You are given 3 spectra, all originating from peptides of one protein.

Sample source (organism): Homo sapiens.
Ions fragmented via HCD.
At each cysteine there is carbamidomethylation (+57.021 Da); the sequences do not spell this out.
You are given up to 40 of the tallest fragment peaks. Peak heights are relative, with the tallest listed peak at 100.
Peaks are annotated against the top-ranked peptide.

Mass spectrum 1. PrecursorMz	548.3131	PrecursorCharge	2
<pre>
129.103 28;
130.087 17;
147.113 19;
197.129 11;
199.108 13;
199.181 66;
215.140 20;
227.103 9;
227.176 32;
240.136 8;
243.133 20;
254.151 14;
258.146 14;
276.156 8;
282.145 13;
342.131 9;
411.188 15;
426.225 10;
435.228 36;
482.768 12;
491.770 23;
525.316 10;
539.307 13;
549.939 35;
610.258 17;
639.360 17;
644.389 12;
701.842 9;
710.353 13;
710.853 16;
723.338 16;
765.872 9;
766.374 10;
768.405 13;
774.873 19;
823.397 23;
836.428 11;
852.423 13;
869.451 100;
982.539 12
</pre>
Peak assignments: y1 147.11 | y4 525.32 | y5 639.36 | y6 768.41 | y7 869.45 | y7^2+ 435.23 | y8 982.54 | y8^2+ 491.77 | b2 227.18 | b7 836.43 | y1-H2O 129.10 | y1-NH3 130.09 | y7-NH3 852.42 | y7-H2O^2+ 426.23 | y8-H2O^2+ 482.77 | a2 199.18 | prec-H2O^2+ 539.31 | internal LT-H2O 197.13 | internal LT 215.14
Likeliest peptide: LLTENHQLK
Probability correct: 0.99

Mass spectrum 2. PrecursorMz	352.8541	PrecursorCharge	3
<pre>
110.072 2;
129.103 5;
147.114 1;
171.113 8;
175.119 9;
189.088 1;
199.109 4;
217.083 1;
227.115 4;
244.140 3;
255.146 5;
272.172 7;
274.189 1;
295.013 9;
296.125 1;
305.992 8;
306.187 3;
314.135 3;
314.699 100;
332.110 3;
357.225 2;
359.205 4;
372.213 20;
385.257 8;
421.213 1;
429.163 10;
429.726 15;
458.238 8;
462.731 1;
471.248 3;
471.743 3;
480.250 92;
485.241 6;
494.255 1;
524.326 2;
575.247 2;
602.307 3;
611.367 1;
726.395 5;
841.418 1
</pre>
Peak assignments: y1 175.12 | y2 272.17 | y3 385.26 | y5^2+ 314.70 | y6^2+ 372.21 | y7^2+ 429.73 | y8^2+ 480.25 | b2 199.11 | b3 314.14 | b4 429.16 | y2-NH3 255.15 | y5-NH3 611.37 | y5-NH3^2+ 306.19 | y6-NH3 726.40 | y7-NH3 841.42 | y7-NH3^2+ 421.21 | y8-H2O^2+ 471.25 | b3-H2O 296.13 | a2 171.11 | internal TD-CO 189.09 | internal TD 217.08 | internal SR 244.14 | internal TDD 332.11 | internal SRL 357.23
Likeliest peptide: PTDDSRLPR
Probability correct: 0.99

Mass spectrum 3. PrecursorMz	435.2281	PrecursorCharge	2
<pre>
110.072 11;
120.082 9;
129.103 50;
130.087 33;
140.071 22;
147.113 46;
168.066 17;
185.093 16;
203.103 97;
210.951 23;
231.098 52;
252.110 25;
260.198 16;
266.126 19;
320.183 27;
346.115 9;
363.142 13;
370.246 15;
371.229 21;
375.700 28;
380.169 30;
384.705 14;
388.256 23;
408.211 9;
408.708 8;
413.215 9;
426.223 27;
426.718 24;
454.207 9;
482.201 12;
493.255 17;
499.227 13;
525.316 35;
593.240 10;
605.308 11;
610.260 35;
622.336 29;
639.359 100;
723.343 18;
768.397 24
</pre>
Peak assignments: y1 147.11 | y2 260.20 | y3 388.26 | y4 525.32 | y5 639.36 | y5^2+ 320.18 | y6 768.40 | y6^2+ 384.71 | b2 231.10 | b4 482.20 | b5 610.26 | b6 723.34 | y1-H2O 129.10 | y1-NH3 130.09 | y3-H2O 370.25 | y3-NH3 371.23 | y5-NH3 622.34 | y6-H2O^2+ 375.70 | a2 203.10 | a4 454.21 | prec-H2O^2+ 426.22 | prec-NH3^2+ 426.72 | internal NH 252.11 | internal HQ 266.13 | internal NHQ 380.17 | internal NHQL 493.26 | imm. H 110.07
Likeliest peptide: TENHQLK
Probability correct: 0.99

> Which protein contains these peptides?
Optineurin (OPTN, Q96CV9).

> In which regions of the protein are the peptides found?
LLTENHQLK (47-55), TENHQLK (49-55), PTDDSRLPR (125-133).

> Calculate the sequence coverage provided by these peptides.
Of 577 residues, they cover 18 (3%).